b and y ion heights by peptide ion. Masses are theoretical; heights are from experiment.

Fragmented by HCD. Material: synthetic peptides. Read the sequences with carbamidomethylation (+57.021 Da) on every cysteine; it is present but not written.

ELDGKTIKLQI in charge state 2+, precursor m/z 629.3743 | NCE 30
1015.615 Th / 333 [y9],
998.588 Th / 467 [b9],
900.588 Th / 213 [y8],
757.409 Th / 347 [b7],
715.471 Th / 586 [y6],
614.424 Th / 160 [y5],
564.853 Th / 293 [y10^2+],
563.827 Th / 613 [b10^2+],
508.311 Th / 947 [y9^2+],
501.340 Th / 440 [y4],
499.798 Th / 213 [b9^2+],
450.797 Th / 307 [y8^2+],
373.245 Th / 160 [y3],
358.161 Th / 200 [b3],
260.160 Th / 560 [y2],
243.134 Th / 1000 [b2],
132.102 Th / 427 [y1]

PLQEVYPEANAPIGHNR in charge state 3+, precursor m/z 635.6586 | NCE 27
1212.589 Th / 90 [b11],
1175.592 Th / 130 [y11],
1027.510 Th / 140 [b9],
956.472 Th / 130 [b8],
949.496 Th / 70 [y9],
904.458 Th / 100 [y16^2+],
878.459 Th / 180 [y8],
847.916 Th / 240 [y15^2+],
783.887 Th / 140 [y14^2+],
764.416 Th / 140 [y7],
730.377 Th / 460 [b6],
719.365 Th / 100 [y13^2+],
693.379 Th / 1000 [y6],
669.831 Th / 320 [y12^2+],
596.326 Th / 130 [y5],
588.299 Th / 540 [y11^2+],
567.314 Th / 250 [b5],
483.242 Th / 160 [y4],
475.252 Th / 80 [y9^2+],
468.245 Th / 150 [b4],
439.733 Th / 60 [y8^2+],
382.712 Th / 130 [y7^2+],
347.193 Th / 430 [y6^2+],
339.203 Th / 210 [b3],
211.144 Th / 280 [b2],
175.119 Th / 120 [y1]

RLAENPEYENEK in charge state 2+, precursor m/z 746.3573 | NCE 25
1345.602 Th / 730 [b11],
1335.606 Th / 60 [y11],
1216.559 Th / 460 [b10],
1102.516 Th / 900 [b9],
1022.443 Th / 290 [y8],
973.474 Th / 600 [b8],
908.400 Th / 350 [y7],
810.410 Th / 1000 [b7],
682.304 Th / 630 [y5],
673.305 Th / 560 [b11^2+],
608.783 Th / 50 [b10^2+],
584.315 Th / 810 [b5],
551.762 Th / 40 [b9^2+],
519.241 Th / 400 [y4],
487.241 Th / 50 [b8^2+],
470.272 Th / 400 [b4],
390.198 Th / 770 [y3],
341.230 Th / 60 [b3],
276.155 Th / 320 [y2],
270.192 Th / 40 [b2],
147.113 Th / 570 [y1]

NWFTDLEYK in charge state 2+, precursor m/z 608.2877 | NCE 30
1101.525 Th / 20 [y8],
915.446 Th / 1000 [y7],
768.377 Th / 450 [y6],
667.330 Th / 120 [y5],
552.303 Th / 130 [y4],
551.266 Th / 10 [y8^2+],
448.198 Th / 90 [b3],
439.219 Th / 60 [y3],
310.176 Th / 240 [y2],
301.130 Th / 220 [b2],
147.113 Th / 50 [y1]